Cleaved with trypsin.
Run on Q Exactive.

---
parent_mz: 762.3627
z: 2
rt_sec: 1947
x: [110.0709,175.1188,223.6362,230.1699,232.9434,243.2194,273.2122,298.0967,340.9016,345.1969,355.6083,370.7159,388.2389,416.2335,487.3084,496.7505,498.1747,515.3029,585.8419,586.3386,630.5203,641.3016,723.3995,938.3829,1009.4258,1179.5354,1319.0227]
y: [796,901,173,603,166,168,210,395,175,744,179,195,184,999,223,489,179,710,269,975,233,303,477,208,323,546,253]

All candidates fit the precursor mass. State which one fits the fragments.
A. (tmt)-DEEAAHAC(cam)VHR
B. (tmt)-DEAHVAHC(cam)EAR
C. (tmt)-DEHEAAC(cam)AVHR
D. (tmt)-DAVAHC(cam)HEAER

D, i.e. (tmt)-DAVAHC(cam)HEAER. Matched b and y ions stand at 3 for A, 3 for B, 3 for C and 10 for D.

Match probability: 0.99
Peak identities: imm H = 110.07; y1 = 175.12; intact tag = 230.17; HC(cam) internal = 298.10; b1 = 345.20; a2 = 388.24; b2 = 416.23; a3 = 487.31; C(cam)HEA internal = 498.17; b3 = 515.30; b4 = 586.34; y5 = 641.30; b5 = 723.40; y7 = 938.38; y8 = 1009.43; y10 = 1179.54